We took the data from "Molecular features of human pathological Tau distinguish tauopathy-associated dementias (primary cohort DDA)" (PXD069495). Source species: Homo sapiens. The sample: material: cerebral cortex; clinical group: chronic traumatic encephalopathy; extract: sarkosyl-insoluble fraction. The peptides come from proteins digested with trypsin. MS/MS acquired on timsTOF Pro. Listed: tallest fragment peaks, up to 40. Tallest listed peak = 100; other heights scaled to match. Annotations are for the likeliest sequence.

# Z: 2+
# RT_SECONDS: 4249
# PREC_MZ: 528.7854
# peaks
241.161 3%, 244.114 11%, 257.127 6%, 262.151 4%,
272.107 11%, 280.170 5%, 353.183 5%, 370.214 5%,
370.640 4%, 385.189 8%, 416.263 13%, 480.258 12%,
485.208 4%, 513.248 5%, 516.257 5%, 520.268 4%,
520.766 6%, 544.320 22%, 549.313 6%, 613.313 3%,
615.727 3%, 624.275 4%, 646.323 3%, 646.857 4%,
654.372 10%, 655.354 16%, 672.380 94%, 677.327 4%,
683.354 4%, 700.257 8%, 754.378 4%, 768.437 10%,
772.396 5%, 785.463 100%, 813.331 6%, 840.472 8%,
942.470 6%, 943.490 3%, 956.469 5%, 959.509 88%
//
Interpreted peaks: [(244.11, "a2"), (257.13, "int(QQ)"), (272.11, "b2"), (385.19, "b3"), (416.26, "y3"), (480.26, "y7^2"), (513.25, "b4"), (520.27, "parent-17^2"), (544.32, "y4"), (624.28, "b5-17"), (655.35, "y5-17"), (672.38, "y5"), (768.44, "y6-17"), (785.46, "y6"), (959.51, "y7")]
Best hit: PC(+71.04)IQQIQR
Conf.: almost certain, 99%
Mods: propionamide on C2 | Elemental formula: C44H77N15O13S | Calculated monoisotopic mass: 1055.5546 Da | Error: +1.6 ppm | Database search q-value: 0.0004 | Source protein: Flotillin-1 (FLOT1, O75955) | Order not fixed by the main ion series: I6-R8